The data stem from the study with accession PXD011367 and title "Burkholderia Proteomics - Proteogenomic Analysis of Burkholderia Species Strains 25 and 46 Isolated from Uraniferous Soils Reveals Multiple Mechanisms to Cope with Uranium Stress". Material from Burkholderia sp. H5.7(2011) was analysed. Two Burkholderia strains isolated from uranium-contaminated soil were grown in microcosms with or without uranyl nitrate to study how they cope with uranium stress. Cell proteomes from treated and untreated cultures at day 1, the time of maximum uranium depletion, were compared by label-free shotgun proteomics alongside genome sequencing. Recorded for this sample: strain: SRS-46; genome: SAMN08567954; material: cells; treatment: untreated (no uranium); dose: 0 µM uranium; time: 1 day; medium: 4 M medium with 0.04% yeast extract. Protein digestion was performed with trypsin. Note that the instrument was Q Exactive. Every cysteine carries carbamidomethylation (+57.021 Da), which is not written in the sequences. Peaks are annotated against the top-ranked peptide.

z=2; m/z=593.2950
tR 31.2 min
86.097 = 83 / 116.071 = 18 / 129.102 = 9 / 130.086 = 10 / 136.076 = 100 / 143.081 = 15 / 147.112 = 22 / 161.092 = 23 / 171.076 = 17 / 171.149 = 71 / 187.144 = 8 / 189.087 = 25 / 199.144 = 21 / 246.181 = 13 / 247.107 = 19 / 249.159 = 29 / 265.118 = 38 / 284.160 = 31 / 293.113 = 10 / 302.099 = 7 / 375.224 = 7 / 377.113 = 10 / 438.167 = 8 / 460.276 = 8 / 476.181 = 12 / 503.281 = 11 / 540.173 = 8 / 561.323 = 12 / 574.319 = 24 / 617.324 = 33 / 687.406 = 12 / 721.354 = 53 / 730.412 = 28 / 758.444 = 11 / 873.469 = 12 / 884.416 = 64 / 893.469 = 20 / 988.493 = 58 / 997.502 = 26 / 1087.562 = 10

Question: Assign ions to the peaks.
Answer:
136.076 imm Y
86.097 imm L/I
884.416 y7
721.354 y6
284.160 b3-H2O
997.502 y8
189.087 b2
161.092 a2
147.112 y1
171.076 b2-H2O
246.181 y2
476.181 internal CTDV
561.323 y5
377.113 internal CTD
130.086 y1-NH3
129.102 y1-H2O
540.173 internal YCTD
460.276 y4

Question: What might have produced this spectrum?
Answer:
1. STLYCTDVVK - very strong
Probably co-isolated: VVDDAIAQVEK (2+, m/z 593.82): b2 199.144, y3 375.224, y4 503.281, y5 574.319, y6 687.406, y7 758.444, y8 873.469, y9 988.493, y10 1087.562